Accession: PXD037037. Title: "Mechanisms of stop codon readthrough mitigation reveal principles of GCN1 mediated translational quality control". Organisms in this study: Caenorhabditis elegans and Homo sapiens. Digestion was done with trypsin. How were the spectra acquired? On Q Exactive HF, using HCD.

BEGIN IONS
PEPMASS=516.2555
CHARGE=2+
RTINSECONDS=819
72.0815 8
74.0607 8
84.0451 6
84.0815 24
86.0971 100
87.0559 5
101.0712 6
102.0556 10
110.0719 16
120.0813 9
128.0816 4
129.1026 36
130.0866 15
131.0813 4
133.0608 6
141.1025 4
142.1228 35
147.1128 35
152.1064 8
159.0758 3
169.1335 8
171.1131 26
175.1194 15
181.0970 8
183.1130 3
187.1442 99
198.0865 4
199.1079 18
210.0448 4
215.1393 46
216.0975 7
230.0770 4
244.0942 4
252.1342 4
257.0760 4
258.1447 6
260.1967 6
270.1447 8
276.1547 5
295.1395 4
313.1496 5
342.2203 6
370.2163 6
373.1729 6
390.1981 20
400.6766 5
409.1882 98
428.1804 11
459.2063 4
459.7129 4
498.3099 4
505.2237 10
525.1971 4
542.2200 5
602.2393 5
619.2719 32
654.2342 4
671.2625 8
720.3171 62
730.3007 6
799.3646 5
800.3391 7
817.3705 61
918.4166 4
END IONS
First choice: ITPTNDNEK (prob. 0.99)
Mods: none | Chemical formula: C42H70N12O18 | Calculated monoisotopic mass: 1030.4931 Da | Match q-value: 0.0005 | Source protein: TPR_REGION domain-containing protein (rmd-2, Q8MQB5) | Position in protein: 357-365 | Species: Caenorhabditis elegans
What each peak is: 86.0971 imm. L/I; 187.1442 a2+; 409.1882 y7++; 720.3171 y6+; 817.3705 y7+; 215.1393 b2+; 129.1026 y1-H2O+; 147.1128 y1+; 619.2719 y5+; 171.1131 TP-CO internal; 84.0815 imm. K-NH3; 390.1981 y3+; 199.1079 TP internal; 130.0866 y1-NH3+; 428.1804 PTND internal; 505.2237 y4+; 102.0556 imm. E; 671.2625 PTNDNE internal; 74.0607 imm. T; 181.0970 TP-H2O internal; 800.3391 y7-NH3+; 216.0975 TN internal; 258.1447 y2-H2O+; 373.1729 y3-NH3+; 84.0451 imm. E-H2O; 602.2393 y5-NH3+; 799.3646 y7-H2O+; 87.0559 imm. N; 400.6766 y7-NH3++; 313.1496 PTN internal; 276.1547 y2+; 542.2200 PTNDN internal; 230.0770 ND internal; 198.0865 TN-H2O internal; 459.7129 y8++; 918.4166 y8+; 295.1395 PTN-H2O internal; 244.0942 NE internal